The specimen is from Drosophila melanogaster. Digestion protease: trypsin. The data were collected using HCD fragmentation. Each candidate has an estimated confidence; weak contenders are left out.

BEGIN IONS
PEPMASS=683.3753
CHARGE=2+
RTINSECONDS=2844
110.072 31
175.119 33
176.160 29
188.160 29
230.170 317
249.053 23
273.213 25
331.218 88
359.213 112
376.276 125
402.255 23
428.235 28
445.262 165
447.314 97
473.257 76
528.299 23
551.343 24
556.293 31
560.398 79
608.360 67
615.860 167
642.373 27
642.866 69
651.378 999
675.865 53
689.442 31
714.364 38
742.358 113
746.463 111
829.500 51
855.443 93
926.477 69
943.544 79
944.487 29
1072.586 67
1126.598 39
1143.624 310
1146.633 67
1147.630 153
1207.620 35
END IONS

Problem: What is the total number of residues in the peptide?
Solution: 8 residues in total.

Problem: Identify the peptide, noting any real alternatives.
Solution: (tmt)-ENM(ox)GELAK(tmt)
Reliability: confident, 99%

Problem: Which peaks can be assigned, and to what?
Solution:
| m/z | ion |
|---|---|
| 376.28 | y1 |
| 447.31 | y2 |
| 560.40 | y3 |
| 689.44 | y4 |
| 746.46 | y5 |
| 359.21 | b1 |
| 473.26 | b2 |
| 829.50 | y6-CH4SO |
| 943.54 | y7-CH4SO |
| 556.29 | b3-CH4SO |
| 742.36 | b5-CH4SO |
| 855.44 | b6-CH4SO |
| 926.48 | b7-CH4SO |
| 331.22 | a1 |
| 445.26 | a2 |
| 651.38 | precursor-CH4SO²⁺ |
| 230.17 | intact tag |